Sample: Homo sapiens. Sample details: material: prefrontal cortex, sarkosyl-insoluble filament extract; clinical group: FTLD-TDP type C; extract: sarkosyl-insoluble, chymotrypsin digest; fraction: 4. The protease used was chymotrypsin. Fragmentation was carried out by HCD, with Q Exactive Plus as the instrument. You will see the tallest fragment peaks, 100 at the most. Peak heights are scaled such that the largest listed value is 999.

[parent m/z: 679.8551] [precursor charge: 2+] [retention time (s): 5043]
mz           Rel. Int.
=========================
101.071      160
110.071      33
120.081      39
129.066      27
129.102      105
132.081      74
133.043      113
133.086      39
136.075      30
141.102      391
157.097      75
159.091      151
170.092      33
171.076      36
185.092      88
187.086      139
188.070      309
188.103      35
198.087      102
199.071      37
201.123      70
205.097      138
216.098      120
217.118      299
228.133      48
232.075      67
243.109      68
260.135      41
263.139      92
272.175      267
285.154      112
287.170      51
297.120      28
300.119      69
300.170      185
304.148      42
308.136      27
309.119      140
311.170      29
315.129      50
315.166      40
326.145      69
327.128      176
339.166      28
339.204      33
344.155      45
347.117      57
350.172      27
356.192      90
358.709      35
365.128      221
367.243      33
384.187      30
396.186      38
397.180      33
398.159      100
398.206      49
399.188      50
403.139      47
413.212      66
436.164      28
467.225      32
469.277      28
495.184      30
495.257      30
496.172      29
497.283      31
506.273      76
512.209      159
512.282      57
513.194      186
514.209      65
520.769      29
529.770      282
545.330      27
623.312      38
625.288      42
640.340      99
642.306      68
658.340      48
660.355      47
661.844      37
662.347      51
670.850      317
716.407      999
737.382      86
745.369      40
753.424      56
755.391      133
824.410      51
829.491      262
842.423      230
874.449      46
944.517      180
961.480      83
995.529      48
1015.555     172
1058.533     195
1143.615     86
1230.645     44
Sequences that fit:
1. QSQADIPIRSPF [firm]
Molecular formula: C60H95N17O19
Bonds covered: 9 of 11
Residues the ladder does not order: P7-I8, P11-F12
Annotated peaks:
| m/z | ion |
|---|---|
| 101.071 | a1 |
| 120.081 | imm. F |
| 188.103 | a2 |
| 198.087 | b2-H2O |
| 199.071 | b2-NH3 |
| 216.098 | b2 |
| 263.139 | y2 |
| 315.129 | int(QAD) |
| 326.145 | b3-H2O |
| 327.128 | b3-NH3 |
| 344.155 | b3 |
| 350.172 | y3 |
| 358.709 | y6(2+) |
| 367.243 | int(PIR) |
| 397.180 | b4-H2O |
| 506.273 | y4 |
| 512.209 | b5-H2O |
| 513.194 | b5-NH3 |
| 625.288 | b6-H2O |
| 670.850 | p-H2O(2+) |
| 716.407 | y6 |
| 829.491 | y7 |
| 944.517 | y8 |
| 1015.555 | y9 |
| 1143.615 | y10 |
| 1230.645 | y11 |